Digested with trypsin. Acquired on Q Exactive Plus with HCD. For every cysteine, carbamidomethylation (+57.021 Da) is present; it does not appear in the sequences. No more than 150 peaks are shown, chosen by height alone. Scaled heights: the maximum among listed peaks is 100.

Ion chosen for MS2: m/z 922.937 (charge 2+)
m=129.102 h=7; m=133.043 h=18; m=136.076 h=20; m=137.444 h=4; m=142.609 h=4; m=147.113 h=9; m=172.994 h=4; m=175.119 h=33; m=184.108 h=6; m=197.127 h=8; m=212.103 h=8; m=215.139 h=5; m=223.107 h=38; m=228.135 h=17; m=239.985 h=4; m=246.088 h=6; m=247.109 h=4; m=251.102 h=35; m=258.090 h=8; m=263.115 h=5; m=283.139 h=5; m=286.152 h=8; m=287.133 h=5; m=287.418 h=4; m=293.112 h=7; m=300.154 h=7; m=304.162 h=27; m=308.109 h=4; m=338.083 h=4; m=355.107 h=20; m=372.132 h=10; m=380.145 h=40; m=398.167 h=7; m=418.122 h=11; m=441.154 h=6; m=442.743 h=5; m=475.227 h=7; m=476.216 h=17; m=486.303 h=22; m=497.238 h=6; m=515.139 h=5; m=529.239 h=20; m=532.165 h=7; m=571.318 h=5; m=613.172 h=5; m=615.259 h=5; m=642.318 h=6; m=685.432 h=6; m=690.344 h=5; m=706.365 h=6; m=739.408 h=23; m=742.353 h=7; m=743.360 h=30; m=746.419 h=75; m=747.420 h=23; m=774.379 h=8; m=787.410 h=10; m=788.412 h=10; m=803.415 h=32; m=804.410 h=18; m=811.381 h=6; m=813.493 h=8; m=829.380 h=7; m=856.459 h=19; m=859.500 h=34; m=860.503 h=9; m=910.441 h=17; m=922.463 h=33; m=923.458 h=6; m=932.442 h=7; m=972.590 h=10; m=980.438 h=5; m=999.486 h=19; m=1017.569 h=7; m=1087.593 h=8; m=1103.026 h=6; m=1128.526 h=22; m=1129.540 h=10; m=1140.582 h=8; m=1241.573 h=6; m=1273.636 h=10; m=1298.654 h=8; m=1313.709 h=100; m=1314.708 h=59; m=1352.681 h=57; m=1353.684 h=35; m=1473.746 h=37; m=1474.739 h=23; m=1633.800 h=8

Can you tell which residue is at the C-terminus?
Arginine (R).

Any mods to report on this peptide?
No, none to report.

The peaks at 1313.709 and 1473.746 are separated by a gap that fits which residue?
Spacing 160.037 -> cysteine (C) with carbamidomethylation, residue mass 160.031.

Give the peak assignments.
175.119 is y1 +R; 486.303 is y4 +PTI; 746.419 is y6 +PY; 859.500 is y7 +L; 972.590 is y8 +I; 1313.709 is y11 +PED; 1473.746 is y12 +C; 212.103 is b2 +NP; 372.132 is b3 +C; 532.165 is b4 +C; 355.107 is b3-NH3; 515.139 is b4-NH3; 184.108 is a2; 418.122 is int PCC; 133.043 is imm C(cam); 136.076 is imm Y; 747.420 is y6 isotope; 860.503 is y7 isotope; 1314.708 is y11 isotope; 1474.739 is y12 isotope

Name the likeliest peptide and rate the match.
{"NPCCPEDILPYPTIR": "99%"}

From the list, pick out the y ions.
y1, y4, y6, y7, y8, y11 and y12.

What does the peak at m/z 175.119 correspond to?
The ion at m/z 175.119 is y1, corresponding to the last residue (R), charge 1+.